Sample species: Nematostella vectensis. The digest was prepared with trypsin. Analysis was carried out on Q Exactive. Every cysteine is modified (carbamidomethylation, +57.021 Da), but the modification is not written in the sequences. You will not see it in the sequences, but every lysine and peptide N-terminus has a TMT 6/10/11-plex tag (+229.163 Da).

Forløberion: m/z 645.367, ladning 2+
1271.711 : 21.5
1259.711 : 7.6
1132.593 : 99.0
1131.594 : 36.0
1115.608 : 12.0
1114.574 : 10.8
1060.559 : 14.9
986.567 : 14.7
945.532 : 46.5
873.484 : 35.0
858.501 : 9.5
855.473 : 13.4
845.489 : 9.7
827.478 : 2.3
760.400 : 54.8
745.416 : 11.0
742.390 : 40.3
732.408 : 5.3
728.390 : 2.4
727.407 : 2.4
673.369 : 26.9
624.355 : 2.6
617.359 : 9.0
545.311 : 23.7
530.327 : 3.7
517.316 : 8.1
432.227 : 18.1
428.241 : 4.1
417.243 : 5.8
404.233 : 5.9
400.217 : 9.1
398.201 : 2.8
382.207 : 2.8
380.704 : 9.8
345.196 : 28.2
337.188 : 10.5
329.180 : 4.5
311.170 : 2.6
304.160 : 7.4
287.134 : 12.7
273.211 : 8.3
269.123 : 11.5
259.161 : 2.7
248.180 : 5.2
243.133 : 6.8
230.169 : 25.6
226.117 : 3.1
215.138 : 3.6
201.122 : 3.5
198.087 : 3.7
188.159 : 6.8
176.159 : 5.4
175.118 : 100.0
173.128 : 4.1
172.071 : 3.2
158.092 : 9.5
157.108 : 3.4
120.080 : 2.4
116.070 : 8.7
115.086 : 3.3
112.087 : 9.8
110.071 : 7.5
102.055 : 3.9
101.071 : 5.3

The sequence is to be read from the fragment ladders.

A neutral mass of 1288.719 Da follows from the precursor at m/z 645.367 with charge 2+.

y ions in order from the C-terminus, measured from water plus a proton (19.018):
y1 175.118: +156.100 = R
y2 304.160: +129.042 = E
y3 417.243: +113.083 = L/I
y4 530.327: +113.084 = L/I
y5 617.359: +87.032 = S
y6 745.416: +128.057 = Q
y7 858.501: +113.085 = L/I
y8 945.532: +87.031 = S
Remainder from the last y ion to MH+: 344.19 = D with the terminal +229.16

Stepping through the b ions from the N-terminus, beginning from a proton (1.007):
b1 345.196: +344.189 = D with the terminal +229.16
b2 432.227: +87.031 = S
b3 545.311: +113.084 = L/I
b4 673.369: +128.058 = Q
b5 760.400: +87.031 = S
b6 873.484: +113.084 = L/I
b7 986.567: +113.083 = L/I
b8 1115.608: +129.041 = E
Last b ion to MH+ minus water: 156.11 = R

The matched peptide is DSIQSIIER, calculated mass 1288.719 Da. These steps cannot tell L from I.

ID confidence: 99%
Ions assigned: 175.118 = y1, 304.160 = y2, 417.243 = y3, 530.327 = y4, 617.359 = y5, 745.416 = y6, 858.501 = y7, 945.532 = y8, 345.196 = b1, 432.227 = b2, 545.311 = b3, 673.369 = b4, 760.400 = b5, 873.484 = b6, 986.567 = b7, 1115.608 = b8, 157.108 = y1-H2O, 158.092 = y1-NH3, 287.134 = y2-NH3, 400.217 = y3-NH3, 727.407 = y6-H2O, 728.390 = y6-NH3, 742.390 = b5-H2O, 855.473 = b6-H2O, 404.233 = a2, 517.316 = a3, 732.408 = a5, 845.489 = a6, 173.128 = SI-CO internal, 201.122 = SI internal, 215.138 = IE-CO internal, 243.133 = IE internal, 311.170 = SIQ-H2O internal, 329.180 = SIQ internal, 101.071 = immonium Q, 102.055 = immonium E, 112.087 = immonium R-NH3, 230.169 = cleaved tag